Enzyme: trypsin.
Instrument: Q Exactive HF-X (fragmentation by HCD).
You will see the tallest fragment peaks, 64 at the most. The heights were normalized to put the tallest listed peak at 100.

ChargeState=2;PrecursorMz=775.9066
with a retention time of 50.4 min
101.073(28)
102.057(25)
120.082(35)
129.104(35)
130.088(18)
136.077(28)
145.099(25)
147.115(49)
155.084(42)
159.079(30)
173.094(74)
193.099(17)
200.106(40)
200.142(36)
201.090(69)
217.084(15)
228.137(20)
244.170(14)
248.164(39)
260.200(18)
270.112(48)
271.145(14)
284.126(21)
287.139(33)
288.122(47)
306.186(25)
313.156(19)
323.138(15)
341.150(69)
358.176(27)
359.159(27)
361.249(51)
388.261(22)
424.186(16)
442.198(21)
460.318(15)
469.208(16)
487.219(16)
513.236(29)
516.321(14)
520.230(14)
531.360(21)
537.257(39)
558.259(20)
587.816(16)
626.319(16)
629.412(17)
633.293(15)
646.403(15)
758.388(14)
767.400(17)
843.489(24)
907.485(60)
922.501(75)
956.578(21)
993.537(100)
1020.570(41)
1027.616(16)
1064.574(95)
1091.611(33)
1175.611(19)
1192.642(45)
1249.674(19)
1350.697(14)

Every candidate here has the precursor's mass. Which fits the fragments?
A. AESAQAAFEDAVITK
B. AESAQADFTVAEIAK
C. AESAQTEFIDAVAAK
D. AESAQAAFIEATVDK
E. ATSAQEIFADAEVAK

A, that is, AESAQAAFEDAVITK.

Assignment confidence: very likely
Peaks accounted for: 147.115 [y1] | 248.164 [y2] | 361.249 [y3] | 460.318 [y4] | 531.360 [y5] | 922.501 [y8] | 993.537 [y9] | 1064.574 [y10] | 1192.642 [y11] | 1350.697 [y13] | 201.090 [b2] | 288.122 [b3] | 359.159 [b4] | 487.219 [b5] | 558.259 [b6] | 129.104 [y1-18] | 130.088 [y1-17] | 1175.611 [y11-17] | 587.816 [y11-18^2+] | 270.112 [b3-18] | 341.150 [b4-18] | 469.208 [b5-18] | 173.094 [a2] | 159.079 [internal SA] | 200.106 [internal AQ] | 217.084 [internal ES] | 271.145 [internal AQA] | 287.139 [internal SAQ] | 358.176 [internal SAQA] | 101.073 [imm. Q] | 102.057 [imm. E] | 120.082 [imm. F]